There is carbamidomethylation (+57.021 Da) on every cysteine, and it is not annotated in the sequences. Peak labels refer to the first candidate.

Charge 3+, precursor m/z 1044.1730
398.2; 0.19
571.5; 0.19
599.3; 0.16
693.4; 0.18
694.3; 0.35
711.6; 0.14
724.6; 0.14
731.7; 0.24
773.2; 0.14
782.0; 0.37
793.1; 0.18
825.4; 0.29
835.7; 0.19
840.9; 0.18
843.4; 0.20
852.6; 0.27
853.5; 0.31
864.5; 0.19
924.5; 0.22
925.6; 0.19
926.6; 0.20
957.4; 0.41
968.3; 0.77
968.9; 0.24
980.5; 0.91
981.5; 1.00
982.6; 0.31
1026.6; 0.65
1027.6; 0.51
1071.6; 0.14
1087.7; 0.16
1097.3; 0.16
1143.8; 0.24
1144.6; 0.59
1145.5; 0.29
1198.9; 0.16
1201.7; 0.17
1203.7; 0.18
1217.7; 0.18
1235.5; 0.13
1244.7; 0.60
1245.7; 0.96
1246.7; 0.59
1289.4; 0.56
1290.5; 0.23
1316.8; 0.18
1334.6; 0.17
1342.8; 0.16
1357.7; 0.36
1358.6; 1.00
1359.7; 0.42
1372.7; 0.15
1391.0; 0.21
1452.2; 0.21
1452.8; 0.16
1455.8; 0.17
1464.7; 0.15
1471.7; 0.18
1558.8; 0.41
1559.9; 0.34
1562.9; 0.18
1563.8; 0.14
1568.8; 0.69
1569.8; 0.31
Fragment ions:
864.5,y_8
1342.8,y_12
1471.7,y_13 +E
1568.8,y_14 +P
835.7,y_15^2 +T
1087.7,y_19^2
1144.6,y_20^2 +N
1244.7,y_22^2 +IS
843.4,b_8
957.4,b_9 +N
1201.7,b_11 +PF
731.7,b_13^2 +FL
1562.9,b_14 +T
782.0,b_14^2
1198.9,b_21^2
1334.6,b_24^2 +AEA
1391.0,b_25^2 +L
1464.7,b_26^2 +M(ox)
825.4,b_8-H2O
773.2,b_14-H2O^2
1563.8,b_14 M+1
1569.8,y_14 M+1
Putative peptide: RSENGVISNPFFLTPEESVYEAEALM(ox)GK
Reliability: 99%
PTMs: oxidation on M26
Formula: C138H212N34O47S
Theoretical neutral mass: 3129.4965 Da
Matched intensity: 29%
Cleavages seen: 13 of 27
Source protein: Inosine-5'-monophosphate dehydrogenase (guaB, P65169)
Protein positions: 90-117
Taxon: Staphylococcus aureus
Residues the ladder does not order: R1-V6, I7-S8, P10-F11, F12-L13, E17-Y20, A22-A24, G27-K28

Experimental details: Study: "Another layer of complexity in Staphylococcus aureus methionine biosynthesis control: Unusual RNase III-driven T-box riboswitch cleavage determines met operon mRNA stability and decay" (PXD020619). Sample organism: Staphylococcus aureus subsp. aureus str. Newman. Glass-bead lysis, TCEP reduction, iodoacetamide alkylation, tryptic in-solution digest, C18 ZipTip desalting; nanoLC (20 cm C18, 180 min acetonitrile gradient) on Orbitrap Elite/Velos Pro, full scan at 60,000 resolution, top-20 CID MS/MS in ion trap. Proteins were digested with trypsin. Fragment m/z values are accurate only to about 0.5.